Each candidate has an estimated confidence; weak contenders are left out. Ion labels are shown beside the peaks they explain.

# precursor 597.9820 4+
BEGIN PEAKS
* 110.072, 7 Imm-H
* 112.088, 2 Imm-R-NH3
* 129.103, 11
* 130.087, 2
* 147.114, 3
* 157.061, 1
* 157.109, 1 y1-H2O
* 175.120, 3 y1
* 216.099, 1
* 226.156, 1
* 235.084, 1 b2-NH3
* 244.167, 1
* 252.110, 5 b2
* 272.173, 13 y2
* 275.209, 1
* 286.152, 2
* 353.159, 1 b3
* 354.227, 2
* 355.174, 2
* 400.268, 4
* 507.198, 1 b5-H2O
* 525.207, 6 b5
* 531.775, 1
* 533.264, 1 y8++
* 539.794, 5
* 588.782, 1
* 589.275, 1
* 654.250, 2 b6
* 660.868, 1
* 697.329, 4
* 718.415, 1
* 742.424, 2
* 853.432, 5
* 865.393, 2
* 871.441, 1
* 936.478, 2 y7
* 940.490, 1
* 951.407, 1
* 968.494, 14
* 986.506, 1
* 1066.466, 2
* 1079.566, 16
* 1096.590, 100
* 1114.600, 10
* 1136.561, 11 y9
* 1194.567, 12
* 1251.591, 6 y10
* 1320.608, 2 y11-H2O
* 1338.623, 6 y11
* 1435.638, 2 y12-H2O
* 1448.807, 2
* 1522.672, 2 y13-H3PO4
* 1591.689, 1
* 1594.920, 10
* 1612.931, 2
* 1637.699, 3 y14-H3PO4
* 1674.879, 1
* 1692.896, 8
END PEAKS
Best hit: HNTGDEDS[Phospho]DSDAEQNRHEPR (80%); or HNTGDEDSDS[Phospho]DAEQNRHEPR (20%)
The site of the modification is ambiguous.

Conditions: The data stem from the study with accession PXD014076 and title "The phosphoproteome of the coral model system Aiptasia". Taxonomy: Exaiptasia diaphana. Sample conditions: material: whole anemones; extract: TiO2 phosphopeptide enrichment after high pH fractionation. The proteins had been digested by trypsin. Processing: isotope clusters collapsed and converted to charge 1; other peaks left as measured.